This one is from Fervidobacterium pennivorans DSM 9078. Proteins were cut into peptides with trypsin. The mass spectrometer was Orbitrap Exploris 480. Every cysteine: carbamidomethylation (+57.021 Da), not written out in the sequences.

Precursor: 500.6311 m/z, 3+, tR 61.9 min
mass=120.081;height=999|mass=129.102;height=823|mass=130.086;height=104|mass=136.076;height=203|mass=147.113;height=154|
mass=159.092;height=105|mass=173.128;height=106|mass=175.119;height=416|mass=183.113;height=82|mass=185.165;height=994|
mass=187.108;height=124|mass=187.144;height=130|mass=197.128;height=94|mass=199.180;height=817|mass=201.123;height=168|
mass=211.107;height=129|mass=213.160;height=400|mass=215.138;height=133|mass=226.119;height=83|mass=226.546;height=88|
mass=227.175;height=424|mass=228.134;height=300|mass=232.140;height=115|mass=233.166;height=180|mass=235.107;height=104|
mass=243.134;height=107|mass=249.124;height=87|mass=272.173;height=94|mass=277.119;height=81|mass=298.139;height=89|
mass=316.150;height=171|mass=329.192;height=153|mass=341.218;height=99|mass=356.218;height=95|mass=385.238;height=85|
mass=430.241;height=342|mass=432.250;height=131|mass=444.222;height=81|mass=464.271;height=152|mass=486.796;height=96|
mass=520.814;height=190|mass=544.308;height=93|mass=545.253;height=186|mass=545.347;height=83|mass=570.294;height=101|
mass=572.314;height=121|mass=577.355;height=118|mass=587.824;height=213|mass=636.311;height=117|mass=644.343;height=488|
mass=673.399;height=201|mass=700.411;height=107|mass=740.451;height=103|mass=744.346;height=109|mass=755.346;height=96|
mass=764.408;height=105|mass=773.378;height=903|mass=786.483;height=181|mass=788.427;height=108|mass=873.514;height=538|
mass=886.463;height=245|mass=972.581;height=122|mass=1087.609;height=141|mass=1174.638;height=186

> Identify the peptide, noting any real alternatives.
IVLSDVSLQLKER
How sure: 99%
Could also be: -

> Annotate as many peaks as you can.
175.119 is y1 | 185.165 is a2 | 213.160 is b2 | 298.139 is internal LSD-H2O | 316.150 is internal LSD | 486.796 is y8(2+) | 544.308 is y9(2+) | 587.824 is y10(2+) | 673.399 is y5 | 786.483 is y6 | 873.514 is y7 | 972.581 is y8 | 1087.609 is y9 | 1174.638 is y10